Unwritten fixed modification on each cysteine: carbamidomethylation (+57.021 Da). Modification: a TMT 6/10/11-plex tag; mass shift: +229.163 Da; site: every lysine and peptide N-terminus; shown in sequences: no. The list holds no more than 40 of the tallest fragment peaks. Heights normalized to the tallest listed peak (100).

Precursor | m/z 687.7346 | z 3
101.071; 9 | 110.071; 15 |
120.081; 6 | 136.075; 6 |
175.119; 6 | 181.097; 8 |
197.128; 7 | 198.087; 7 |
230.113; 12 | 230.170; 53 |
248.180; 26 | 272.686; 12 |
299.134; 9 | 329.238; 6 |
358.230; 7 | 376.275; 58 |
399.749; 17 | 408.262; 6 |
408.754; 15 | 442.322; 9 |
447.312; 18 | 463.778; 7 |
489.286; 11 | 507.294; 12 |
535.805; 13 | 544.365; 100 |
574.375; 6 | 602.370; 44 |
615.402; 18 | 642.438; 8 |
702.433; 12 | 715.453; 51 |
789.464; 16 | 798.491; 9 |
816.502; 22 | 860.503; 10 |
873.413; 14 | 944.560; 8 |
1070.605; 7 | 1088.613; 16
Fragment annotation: 376.275: y1 +K; 447.312: y2 +A; 544.365: y3 +P; 272.686: y3(2+); 615.402: y4 +A; 702.433: y5 +S; 789.464: y6 +S; 860.503: y7 +A; 489.286: b3 +ATS; 602.370: b4 +L; 715.453: b5 +L; 816.502: b6 +T; 944.560: b7 +Q; 1088.613: b9 +SG; 507.294: y9-NH3(2+); 798.491: b6-H2O; 1070.605: b9-H2O; 574.375: a4; 230.113: int. TQ; 101.071: immonium Q; 230.170: cleaved tag
Top candidate: ATSLLTQSGLASSAPAK - 99%
Molecular formula: C84[13C]8H159N21[15N]2O29
Error: -3.1 ppm
Share of listed intensity explained: 72%
Cleavages seen: 13 of 16
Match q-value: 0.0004
From protein: Ribosomal L1 domain-containing protein 1 (Rsl1d1, Q8BVY0)
Location: 309-325
Organism: Mus musculus
Residues whose order the peaks leave open: A1-S3, S8-G9

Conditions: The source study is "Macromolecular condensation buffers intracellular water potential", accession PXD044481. Origin (species): Mus musculus. Experimental condition: material: primary lung fibroblasts; tmt channels: control, hypoosmotic, hyperosmotic, low temperature, high temperature (duplicates) mixed in one run. The protease here was trypsin. Acquisition: HCD on Q Exactive.